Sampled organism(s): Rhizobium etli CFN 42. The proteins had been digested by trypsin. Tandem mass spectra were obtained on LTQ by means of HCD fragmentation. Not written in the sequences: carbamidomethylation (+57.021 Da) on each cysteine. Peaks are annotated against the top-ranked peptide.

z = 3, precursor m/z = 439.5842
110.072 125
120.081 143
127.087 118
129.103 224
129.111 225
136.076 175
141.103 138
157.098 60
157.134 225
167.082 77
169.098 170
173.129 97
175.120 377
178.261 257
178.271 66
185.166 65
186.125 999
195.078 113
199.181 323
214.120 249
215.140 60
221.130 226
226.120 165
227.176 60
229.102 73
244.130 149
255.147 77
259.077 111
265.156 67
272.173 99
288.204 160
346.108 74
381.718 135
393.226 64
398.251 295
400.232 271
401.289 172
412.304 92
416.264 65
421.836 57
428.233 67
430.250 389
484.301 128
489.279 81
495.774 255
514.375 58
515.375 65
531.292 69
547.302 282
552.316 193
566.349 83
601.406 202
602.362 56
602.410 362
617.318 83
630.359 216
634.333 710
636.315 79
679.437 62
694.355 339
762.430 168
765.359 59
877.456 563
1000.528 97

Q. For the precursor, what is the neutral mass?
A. Evaluating 3 × (m/z − 1.00728) gives 1315.731 Da.

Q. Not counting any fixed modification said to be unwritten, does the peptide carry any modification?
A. No reportable modification.

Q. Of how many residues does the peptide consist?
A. Its length is 12 residues.

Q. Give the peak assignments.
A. 175.120 = y1+ +R | 272.173 = y2+ +P | 400.232 = y4+ +GA | 547.302 = y5+ +F | 634.333 = y6+ +S | 762.430 = y7+ +K | 381.718 = y7++ | 877.456 = y8+ +D | 495.774 = y9++ +I | 552.316 = y10++ +I | 214.120 = b2+ +NV | 255.147 = y2-NH3+ | 186.125 = a2+ | 226.120 = GAP internal | 120.081 = immonium F

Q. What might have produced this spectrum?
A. NVIIDKSFGAPR - firm

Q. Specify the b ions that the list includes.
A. b2.

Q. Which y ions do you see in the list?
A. y1, y2, y4, y5, y6, y7, y8, y9 and y10.

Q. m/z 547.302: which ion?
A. m/z 547.302 is labelled y5+, which refers to the last 5 residues (FGAPR), charge 1+.

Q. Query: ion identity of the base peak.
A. That's a2+ at m/z 186.125, in other words the first 2 residues (NV), charge 1+, minus CO.